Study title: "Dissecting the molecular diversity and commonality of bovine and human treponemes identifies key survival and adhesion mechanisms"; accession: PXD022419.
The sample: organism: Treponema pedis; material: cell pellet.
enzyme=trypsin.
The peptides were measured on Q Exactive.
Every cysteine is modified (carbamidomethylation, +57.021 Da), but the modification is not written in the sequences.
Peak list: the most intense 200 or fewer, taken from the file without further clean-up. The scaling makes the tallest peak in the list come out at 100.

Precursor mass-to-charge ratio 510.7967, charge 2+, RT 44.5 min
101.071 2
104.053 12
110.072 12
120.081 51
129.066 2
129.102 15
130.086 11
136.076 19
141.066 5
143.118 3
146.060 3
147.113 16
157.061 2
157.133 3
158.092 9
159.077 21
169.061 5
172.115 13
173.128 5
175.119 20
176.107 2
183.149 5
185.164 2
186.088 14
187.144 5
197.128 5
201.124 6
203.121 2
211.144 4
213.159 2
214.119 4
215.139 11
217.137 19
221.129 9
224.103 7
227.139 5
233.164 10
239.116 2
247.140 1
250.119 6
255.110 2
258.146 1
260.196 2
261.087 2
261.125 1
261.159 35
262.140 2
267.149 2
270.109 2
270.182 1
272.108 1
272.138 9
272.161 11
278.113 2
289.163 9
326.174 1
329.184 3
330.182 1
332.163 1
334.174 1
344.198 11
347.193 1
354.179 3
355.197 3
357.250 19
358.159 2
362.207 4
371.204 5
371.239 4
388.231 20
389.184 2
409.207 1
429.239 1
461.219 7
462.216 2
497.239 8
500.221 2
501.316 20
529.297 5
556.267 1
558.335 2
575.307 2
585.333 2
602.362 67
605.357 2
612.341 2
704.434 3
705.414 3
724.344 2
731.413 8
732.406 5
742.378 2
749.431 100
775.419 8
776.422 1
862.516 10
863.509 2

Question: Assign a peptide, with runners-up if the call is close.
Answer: SAIFTIVNR
ID confidence: 0.99

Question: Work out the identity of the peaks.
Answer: F immonium 120.081, b2-H2O 141.066, y1-NH3 158.092, b2 159.077, y1 175.119, IV-CO internal 185.164, TI-CO internal 187.144, TI-H2O internal 197.128, IV internal 213.159, VN internal 214.119, TI internal 215.139, IF-CO internal 233.164, IF internal 261.159, y2-NH3 272.138, b3 272.161, y2 289.163, IFT-H2O internal 344.198, IFT internal 362.207, y3-NH3 371.204, y3 388.231, y4 501.316, y5-NH3 585.333, y5 602.362, y6-NH3 732.406, y6 749.431, y7 862.516

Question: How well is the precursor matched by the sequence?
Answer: The error is +2.4 ppm, given a calculated m/z of 510.7955.